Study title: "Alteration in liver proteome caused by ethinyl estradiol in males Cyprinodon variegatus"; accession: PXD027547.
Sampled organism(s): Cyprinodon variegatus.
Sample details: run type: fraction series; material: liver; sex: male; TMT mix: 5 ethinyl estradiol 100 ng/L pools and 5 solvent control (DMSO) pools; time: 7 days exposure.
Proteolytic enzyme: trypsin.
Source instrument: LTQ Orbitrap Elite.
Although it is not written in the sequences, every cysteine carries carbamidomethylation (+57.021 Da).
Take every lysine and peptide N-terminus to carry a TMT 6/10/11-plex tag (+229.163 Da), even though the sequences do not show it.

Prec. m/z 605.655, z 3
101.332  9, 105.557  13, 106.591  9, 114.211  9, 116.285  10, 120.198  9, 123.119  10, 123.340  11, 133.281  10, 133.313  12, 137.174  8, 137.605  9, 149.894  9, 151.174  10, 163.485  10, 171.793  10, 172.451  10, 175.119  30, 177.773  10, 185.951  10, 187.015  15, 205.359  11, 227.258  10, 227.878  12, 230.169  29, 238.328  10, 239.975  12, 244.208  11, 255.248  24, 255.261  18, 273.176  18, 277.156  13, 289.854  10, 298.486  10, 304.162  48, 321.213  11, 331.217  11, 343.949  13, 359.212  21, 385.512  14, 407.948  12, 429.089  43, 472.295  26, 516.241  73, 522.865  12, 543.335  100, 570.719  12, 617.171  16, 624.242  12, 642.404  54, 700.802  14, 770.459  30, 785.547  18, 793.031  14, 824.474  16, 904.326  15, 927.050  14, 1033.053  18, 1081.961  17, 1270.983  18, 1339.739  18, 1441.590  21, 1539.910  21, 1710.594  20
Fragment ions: y1 175.119, y2 304.162, y4 516.241, b1 359.212, b2 472.295, b3 543.335, b4 642.404, b5 770.459, a1 331.217, intact tag 230.169
Best hit: ELAVQLGMLDPDER (confident)
Mods: only the fixed ones | Elemental formula: C75[13C]4H132N19[15N]O26S | Calculated monoisotopic mass: 1813.9447 Da | Cleavages seen: 8 of 13 | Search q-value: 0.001 | Taxon: Cyprinodon variegatus | Neutral mass: 1813.943 Da